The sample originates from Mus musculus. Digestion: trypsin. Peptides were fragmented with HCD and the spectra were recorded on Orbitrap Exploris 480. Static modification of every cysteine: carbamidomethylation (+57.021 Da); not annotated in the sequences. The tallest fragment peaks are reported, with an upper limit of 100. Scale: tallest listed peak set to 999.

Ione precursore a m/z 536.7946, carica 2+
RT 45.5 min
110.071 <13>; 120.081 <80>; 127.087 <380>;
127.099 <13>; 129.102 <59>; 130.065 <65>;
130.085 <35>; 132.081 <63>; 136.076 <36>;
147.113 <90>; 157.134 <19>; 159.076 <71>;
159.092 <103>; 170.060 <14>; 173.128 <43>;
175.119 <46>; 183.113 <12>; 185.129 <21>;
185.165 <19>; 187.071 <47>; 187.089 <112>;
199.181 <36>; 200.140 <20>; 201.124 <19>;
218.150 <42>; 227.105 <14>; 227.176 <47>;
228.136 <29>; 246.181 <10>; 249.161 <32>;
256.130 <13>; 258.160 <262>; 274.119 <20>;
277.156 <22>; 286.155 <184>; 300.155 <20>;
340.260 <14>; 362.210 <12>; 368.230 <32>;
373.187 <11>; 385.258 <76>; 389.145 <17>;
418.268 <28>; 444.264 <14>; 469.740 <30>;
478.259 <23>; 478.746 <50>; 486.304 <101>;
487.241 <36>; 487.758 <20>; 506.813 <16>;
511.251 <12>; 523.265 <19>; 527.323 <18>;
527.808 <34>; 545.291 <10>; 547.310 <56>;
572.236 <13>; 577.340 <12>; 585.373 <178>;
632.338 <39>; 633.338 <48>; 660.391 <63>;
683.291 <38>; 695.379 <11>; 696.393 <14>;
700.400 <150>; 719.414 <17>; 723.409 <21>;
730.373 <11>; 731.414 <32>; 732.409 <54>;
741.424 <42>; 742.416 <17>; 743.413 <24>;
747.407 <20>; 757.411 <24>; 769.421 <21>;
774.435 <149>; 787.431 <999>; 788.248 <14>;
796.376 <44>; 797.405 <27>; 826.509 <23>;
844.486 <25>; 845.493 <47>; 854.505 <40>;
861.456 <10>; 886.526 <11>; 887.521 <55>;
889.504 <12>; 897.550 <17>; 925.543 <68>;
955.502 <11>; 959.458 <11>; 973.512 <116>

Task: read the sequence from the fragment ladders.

With a charge of 2+, the precursor at m/z 536.7946 amounts to 1071.575 Da as a neutral molecule.

Here is the y series, read from the C-terminus and starting from water plus a proton (19.018):
y1 175.119: +156.101 = R
y3 385.258: +210.139 = a gap that fits L/I + P (order open)
y4 486.304: +101.046 = T
y5 585.373: +99.069 = V
y6 700.400: +115.027 = D
y7 787.431: +87.031 = S
y8 973.512: +186.081 = W
Going from the last y ion to the whole peptide (MH+): 99.07 = V

b series read N-terminus first; origin at a proton (1.007):
b2 286.155: +285.148 = a gap that fits E + R, or V + W (order open)
b3 373.187: +87.032 = S

So far the sequence reads VWSDVT(210.139 Da)R, with masses in place of the unread parts.

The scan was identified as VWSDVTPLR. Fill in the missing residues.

210.139 Da is PL, whose residues add up to 210.137.
Peptide mass: 1071.571 Da (calculated).

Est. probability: 0.99
Assigned peaks: 787.431: y7, 258.160: a2, 286.155: b2, 585.373: y5, 700.400: y6, 973.512: y8, 159.092: immonium W, 486.304: y4, 385.258: y3, 478.746: y8-NH3^2, 175.119: y1, 173.128: int VT-CO, 368.230: y3-NH3, 478.259: y8-H2O^2, 769.421: y7-H2O, 274.119: int WS, 201.124: int VT, 389.145: int WSD, 183.113: int VT-H2O, 955.502: y8-H2O, 373.187: b3
Probable co-eluting peptide: DALNIETAVK [z=2] - 147.113: y1, 187.071: b2, 246.181: y2, 300.155: b3, 418.268: y4, 547.310: y5, 660.391: y6, 774.435: y7, 887.521: y8